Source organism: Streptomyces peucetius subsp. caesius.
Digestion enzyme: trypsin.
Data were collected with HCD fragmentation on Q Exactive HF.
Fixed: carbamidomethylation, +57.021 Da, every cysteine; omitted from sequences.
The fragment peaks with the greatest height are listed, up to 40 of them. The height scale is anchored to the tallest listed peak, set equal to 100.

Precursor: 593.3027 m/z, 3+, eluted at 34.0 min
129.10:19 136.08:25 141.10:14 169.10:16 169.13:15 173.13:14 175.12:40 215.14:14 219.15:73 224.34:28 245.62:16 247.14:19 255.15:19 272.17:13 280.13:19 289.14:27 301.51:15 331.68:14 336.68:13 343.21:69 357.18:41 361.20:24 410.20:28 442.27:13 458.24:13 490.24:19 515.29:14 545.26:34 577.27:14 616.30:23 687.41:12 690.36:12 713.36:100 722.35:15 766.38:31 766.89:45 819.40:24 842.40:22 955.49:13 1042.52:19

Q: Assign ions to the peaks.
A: y1 175.12; y2 272.17; y3 343.21; y4 458.24; y5 545.26; y6 616.30; y7 713.36; y7++ 357.18; y8 842.40; y9 955.49; y10 1042.52; y15++ 766.38; b2 247.14; y2-NH3 255.15; a2 219.15; internal-PA-CO 141.10; internal-PA 169.10; internal-PPTGH 490.24; internal-PPTGHS 577.27

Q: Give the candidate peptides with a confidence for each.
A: FVPPTGHSLEPASDAPR [near certain]

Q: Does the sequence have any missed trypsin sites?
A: Count: 0.